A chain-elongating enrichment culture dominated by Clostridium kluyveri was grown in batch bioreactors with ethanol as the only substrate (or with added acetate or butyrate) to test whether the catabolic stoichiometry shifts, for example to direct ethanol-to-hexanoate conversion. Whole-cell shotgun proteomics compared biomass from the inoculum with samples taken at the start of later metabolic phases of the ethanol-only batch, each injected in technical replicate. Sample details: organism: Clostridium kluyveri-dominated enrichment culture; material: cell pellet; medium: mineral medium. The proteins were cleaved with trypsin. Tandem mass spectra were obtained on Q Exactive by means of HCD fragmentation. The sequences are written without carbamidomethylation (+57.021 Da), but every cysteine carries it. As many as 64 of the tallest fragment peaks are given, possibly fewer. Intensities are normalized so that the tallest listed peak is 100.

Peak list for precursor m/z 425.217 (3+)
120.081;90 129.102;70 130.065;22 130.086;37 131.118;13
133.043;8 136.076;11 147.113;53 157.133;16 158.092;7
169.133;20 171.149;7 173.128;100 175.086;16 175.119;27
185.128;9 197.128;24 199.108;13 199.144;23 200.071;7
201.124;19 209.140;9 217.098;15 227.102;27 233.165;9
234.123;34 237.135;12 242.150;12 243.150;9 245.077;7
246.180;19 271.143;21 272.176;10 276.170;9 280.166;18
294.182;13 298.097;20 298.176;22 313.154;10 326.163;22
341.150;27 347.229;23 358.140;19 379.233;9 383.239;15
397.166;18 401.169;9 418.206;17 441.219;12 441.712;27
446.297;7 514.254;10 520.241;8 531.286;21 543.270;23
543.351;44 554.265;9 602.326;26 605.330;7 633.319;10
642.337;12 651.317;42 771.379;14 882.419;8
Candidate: NFLQEVCHVK (prob. 99%)
Chemical formula: C56H88N16O16S
Intensity explained: 34%
Cleavages seen: 6 of 9
Fragment assignments: 147.113 -> y1; 246.180 -> y2; 383.239 -> y3; 543.270 -> y4; 642.337 -> y5; 771.379 -> y6; 129.102 -> y1-H2O; 130.086 -> y1-NH3; 882.419 -> y7-NH3; 441.219 -> y7-H2O++; 441.712 -> y7-NH3++; 234.123 -> a2; 397.166 -> VCH internal; 120.081 -> F immonium; 133.043 -> C(cam) immonium
Likely co-fragmented peptide: FKDEIVPVTVK (3+, m/z 425.58): 276.170 -> b2; 347.229 -> y3; 446.297 -> y4; 520.241 -> b4; 543.351 -> y5; 633.319 -> b5